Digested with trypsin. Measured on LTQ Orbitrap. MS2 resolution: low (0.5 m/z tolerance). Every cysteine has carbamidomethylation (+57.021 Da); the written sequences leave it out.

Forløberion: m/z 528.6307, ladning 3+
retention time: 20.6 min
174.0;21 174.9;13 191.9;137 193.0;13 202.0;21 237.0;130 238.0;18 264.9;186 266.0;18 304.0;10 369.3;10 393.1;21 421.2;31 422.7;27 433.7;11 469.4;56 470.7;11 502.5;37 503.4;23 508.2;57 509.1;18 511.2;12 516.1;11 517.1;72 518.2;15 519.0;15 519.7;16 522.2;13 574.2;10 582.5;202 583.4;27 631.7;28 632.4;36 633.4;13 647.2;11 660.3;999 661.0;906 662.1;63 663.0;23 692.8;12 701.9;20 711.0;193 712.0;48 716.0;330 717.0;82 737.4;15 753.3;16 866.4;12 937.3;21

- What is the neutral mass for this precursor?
  1582.870 Da [(m/z − 1.00728) × 3].

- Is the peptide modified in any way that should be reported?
  The answer is no.

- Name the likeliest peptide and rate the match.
  YTGVLLAEYALSKR
Match probability: 0.99

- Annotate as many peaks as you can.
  {"237.0": "a2", "264.9": "b2", "393.1": "a4", "421.2": "b4", "469.4": "y8^2+", "582.5": "y10^2+", "631.7": "y11^2+", "660.3": "y12^2+", "701.9": "y13-H2O^2+", "711.0": "y13^2+", "937.3": "y8"}

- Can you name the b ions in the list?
  b2 and b4.

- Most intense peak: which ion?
  m/z 660.3 = y12^2+; the last 12 residues (GVLLAEYALSKR), charge 2+.

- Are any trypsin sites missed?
  The number of missed sites is 1: after K13.

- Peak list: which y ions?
  y8, y10, y11, y12 and y13.